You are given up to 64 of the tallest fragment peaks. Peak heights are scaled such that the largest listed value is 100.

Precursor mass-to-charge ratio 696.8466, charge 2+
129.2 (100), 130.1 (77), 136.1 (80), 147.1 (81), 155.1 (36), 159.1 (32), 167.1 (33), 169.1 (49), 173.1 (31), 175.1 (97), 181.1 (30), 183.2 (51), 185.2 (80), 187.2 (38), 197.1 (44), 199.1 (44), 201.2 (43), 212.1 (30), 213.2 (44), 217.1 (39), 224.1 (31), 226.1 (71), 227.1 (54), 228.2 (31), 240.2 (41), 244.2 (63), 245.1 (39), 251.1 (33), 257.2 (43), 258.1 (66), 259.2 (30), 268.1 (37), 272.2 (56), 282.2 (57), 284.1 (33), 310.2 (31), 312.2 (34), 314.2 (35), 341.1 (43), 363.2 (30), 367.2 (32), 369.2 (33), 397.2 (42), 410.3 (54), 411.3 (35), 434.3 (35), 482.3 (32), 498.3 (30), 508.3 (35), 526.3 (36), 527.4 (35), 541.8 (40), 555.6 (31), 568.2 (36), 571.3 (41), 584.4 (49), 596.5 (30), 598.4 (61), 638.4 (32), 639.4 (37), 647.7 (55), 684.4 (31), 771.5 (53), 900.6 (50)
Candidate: VLS(ph)LESLHASTR (0.98)
Molecular formula: C56H98N17O22P
Theoretical neutral mass: 1391.6810 Da
Error: -1.7 ppm
Explained intensity: 21%
Neutral mass: 1391.679 Da
Residues whose order the peaks leave open: V1-L2, S3-L4, S10-T11
Peak labels:
y1	175.1
y3	363.2
y4	434.3
y5	571.3
y6	684.4
y7	771.5
y8	900.6
b2	213.2
y9-H2O^2	498.3
b3-H3PO4	282.2
a2	185.2
prec-H3PO4^2	647.7

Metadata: This one is from Mus musculus. Acquisition was done on Orbitrap Fusion Lumos. Fragments were measured at unit resolution, so match them within 0.5 m/z.